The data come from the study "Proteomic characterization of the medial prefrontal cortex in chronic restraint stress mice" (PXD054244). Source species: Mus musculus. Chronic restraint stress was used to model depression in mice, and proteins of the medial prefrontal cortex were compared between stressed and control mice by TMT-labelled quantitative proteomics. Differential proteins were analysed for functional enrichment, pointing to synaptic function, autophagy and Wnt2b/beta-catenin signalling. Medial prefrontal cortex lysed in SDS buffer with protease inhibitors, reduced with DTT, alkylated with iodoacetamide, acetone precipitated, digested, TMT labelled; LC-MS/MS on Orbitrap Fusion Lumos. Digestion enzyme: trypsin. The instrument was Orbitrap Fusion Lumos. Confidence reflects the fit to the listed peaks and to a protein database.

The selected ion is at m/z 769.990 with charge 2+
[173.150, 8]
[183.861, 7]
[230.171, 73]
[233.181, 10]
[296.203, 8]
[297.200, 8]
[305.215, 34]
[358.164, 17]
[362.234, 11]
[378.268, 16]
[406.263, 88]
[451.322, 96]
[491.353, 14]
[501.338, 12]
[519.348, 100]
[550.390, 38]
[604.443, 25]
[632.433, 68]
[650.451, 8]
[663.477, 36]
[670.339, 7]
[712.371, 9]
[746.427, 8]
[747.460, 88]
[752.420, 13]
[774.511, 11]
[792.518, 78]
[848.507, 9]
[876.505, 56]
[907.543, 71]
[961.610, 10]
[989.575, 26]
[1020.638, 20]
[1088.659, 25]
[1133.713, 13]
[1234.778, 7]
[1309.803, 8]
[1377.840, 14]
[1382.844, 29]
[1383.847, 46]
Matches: {"(tmtpro)-TILDLEVK(tmtpro)": "50%", "(tmtpro)-TILDLVEK(tmtpro)": "25%"}
Two adjacent residues could be the other way round.
Assignments for the leading candidate: 305.215: whole tag; 358.164: internal DLE; 378.268: a1; 406.263: b1; 451.322: y1; 491.353: a2; 501.338: b2-H2O; 519.348: b2; 550.390: y2; 604.443: a3; 632.433: b3; 747.460: b4; 774.511: y4-H2O; 792.518: y4; 907.543: y5; 1020.638: y6; 1088.659: b7; 1133.713: y7